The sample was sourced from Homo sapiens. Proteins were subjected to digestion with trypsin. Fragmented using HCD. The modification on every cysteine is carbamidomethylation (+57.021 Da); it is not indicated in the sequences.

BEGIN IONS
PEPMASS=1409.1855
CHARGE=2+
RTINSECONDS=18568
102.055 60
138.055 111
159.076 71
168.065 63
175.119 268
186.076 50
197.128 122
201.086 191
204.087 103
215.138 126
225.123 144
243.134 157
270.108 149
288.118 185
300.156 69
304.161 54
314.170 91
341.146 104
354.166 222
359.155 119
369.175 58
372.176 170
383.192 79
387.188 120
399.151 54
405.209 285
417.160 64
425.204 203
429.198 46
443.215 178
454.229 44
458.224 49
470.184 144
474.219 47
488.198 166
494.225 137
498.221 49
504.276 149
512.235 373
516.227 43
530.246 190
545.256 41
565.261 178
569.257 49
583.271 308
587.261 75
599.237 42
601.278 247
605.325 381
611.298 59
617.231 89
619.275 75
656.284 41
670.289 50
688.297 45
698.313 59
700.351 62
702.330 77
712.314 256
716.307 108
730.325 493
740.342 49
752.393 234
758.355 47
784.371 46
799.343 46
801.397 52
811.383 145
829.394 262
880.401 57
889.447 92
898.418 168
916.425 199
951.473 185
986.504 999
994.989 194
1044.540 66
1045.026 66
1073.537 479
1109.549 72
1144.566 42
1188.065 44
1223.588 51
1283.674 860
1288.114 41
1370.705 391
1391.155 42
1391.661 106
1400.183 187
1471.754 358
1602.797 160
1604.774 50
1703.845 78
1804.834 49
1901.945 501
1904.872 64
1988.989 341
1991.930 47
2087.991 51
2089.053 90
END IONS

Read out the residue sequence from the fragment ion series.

Precursor (2+) at m/z 1409.1855: neutral mass 2816.356 Da.

y ions: C-terminus first, starting mass water plus a proton (19.018):
y1 175.119: +156.101 = R
y2 304.161: +129.042 = E
y3 405.209: +101.048 = T
y4 504.276: +99.067 = V
y5 605.325: +101.049 = T
y6 752.393: +147.068 = F
y7 889.447: +137.054 = H
y8 986.504: +97.057 = P
y9 1073.537: +87.033 = S
y11 1283.674: +210.137 = perhaps L/I + P (order unknown)
y12 1370.705: +87.031 = S
y13 1471.754: +101.049 = T
y14 1602.797: +131.043 = M
y15 1703.845: +101.048 = T
y17 1901.945: +198.100 = perhaps P + T (order unknown)
y18 1988.989: +87.044 = S
From: last y ion; to: whole peptide (MH+); difference: 828.37 = unidentified residues

In the b series, reading runs from the N-terminus and begins at a proton (1.007):
b2 243.134: +242.127 = perhaps E + L/I, or K + N (order unknown)
b3 372.176: +129.042 = E
b4 443.215: +71.039 = A
b5 530.246: +87.031 = S
b6 601.278: +71.032 = A
b7 730.325: +129.047 = E
b8 829.394: +99.069 = V
b9 916.425: +87.031 = S

That gives [242.127]EASAEVS[198.100]TMTS[210.137]SPHFTVTER; these steps do not settle the rest.

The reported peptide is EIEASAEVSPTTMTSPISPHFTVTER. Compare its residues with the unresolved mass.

242.127 = EI (calculated 242.127)
198.100 = PT (calculated 198.100)
210.137 = PI (calculated 210.137)
The peptide's calculated mass is 2816.354 Da.

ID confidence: almost certain
Annotation:
175.12  y1+
304.16  y2+
405.21  y3+
504.28  y4+
605.33  y5+
752.39  y6+
889.45  y7+
986.50  y8+
1073.54  y9+
1283.67  y11+
1370.71  y12+
1471.75  y13+
1602.80  y14+
1703.85  y15+
1901.95  y17+
951.47  y17++
1988.99  y18+
994.99  y18++
1144.57  y21++
1223.59  y23++
1288.11  y24++
243.13  b2+
372.18  b3+
443.22  b4+
530.25  b5+
601.28  b6+
730.33  b7+
829.39  b8+
916.43  b9+
225.12  b2-H2O+
354.17  b3-H2O+
425.20  b4-H2O+
512.24  b5-H2O+
583.27  b6-H2O+
712.31  b7-H2O+
811.38  b8-H2O+
898.42  b9-H2O+
102.06  a1+
215.14  a2+
702.33  a7+
801.40  a8+
1400.18  p-H2O++
159.08  int. AS
201.09  int. EA
270.11  int. EAS-H2O
288.12  int. EAS
300.16  int. AEV
314.17  int. IEA
359.16  int. EASA
387.19  int. SAEV
619.28  int. PTTMTS